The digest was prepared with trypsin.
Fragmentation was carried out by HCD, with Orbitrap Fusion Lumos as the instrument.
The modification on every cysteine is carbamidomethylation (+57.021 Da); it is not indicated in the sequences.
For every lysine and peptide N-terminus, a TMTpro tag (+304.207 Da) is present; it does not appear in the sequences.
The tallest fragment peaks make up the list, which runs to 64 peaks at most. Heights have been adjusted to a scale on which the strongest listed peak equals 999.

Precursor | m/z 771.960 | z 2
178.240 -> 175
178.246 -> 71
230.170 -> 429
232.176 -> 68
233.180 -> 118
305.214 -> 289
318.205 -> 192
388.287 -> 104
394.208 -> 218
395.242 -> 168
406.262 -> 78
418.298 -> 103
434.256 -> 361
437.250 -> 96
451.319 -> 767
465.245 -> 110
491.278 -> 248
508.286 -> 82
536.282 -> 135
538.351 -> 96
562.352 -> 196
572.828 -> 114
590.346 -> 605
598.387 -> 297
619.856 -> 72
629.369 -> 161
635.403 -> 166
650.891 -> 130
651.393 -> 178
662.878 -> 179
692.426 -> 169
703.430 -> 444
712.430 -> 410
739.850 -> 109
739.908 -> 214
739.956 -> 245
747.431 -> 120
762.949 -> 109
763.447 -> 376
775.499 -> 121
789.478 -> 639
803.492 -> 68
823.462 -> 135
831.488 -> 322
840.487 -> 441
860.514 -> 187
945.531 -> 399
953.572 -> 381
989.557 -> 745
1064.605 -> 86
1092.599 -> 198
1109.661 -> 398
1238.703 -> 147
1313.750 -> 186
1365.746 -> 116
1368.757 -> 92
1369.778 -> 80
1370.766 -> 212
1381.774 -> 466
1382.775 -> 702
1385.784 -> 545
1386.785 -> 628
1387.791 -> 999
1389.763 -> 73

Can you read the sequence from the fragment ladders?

The precursor has m/z 771.960 and charge 2+, which gives a neutral mass of 1541.905 Da.

y ladder, read from the C-terminal end, beginning with water plus a proton (19.018):
y1 451.319: +432.301 = K(+304.21)
y2 598.387: +147.068 = F
y3 712.430: +114.043 = N
y4 840.487: +128.057 = Q
y5 953.572: +113.085 = L/I
y? 1109.661: +156.089 = a gap that may be R, or G + V (this step gives no order)
The last y ion falls 433.25 short of MH+, which corresponds to E with the terminal +304.21

b series from the N-terminal end, starting value H+ (1.007):
b1 434.256: +433.249 = E with the terminal +304.21
b2 491.278: +57.022 = G
b3 590.346: +99.068 = V
b4 703.430: +113.084 = L/I
b5 831.488: +128.058 = Q
b6 945.531: +114.043 = N
b7 1092.599: +147.068 = F
Gap between the last b ion and the whole peptide (MH+, less water): 432.30 = K(+304.21)

It matches EGVIQNFK, which is 1541.906 Da by calculation. These steps cannot tell L from I.

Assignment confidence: confident, 99%
Fragment assignments: intact tag = 305.214 | a_1 = 406.262 | b_1 = 434.256 | y_1 = 451.319 | b_2 = 491.278 | a_3 = 562.352 | b_3 = 590.346 | y_2 = 598.387 | b_4 = 703.430 | y_3 = 712.430 | p-H2O^2+ = 762.949 | p-NH3^2+ = 763.447 | a_5 = 803.492 | y_4-NH3 = 823.462 | b_5 = 831.488 | y_4 = 840.487 | b_6 = 945.531 | y_5 = 953.572 | a_7 = 1064.605 | b_7 = 1092.599 | y_7 = 1109.661